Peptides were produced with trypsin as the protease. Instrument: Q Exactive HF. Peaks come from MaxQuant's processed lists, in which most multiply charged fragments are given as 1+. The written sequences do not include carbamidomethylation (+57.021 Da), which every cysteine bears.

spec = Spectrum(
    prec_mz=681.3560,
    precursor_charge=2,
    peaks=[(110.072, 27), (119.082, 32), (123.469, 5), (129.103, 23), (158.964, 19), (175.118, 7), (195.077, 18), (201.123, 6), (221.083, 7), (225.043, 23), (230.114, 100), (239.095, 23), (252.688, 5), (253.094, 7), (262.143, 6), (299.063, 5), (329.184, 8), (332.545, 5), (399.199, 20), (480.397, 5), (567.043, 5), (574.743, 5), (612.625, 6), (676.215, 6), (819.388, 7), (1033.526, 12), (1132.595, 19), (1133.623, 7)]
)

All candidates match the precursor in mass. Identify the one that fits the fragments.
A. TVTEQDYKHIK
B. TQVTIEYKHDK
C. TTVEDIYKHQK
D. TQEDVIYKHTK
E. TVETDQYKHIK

B, sequence TQVTIEYKHDK. b and y ions matched in the spectrum: 1 for A, 7 for B, 0 for C, 2 for D and 1 for E.

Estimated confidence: 0.99
Identified fragments: 262.143 [y2], 399.199 [y3], 819.388 [y6], 1033.526 [y8], 1132.595 [y9], 230.114 [b2], 329.184 [b3], 129.103 [y1-H2O], 201.123 [VT internal], 253.094 [HD internal], 110.072 [immonium H]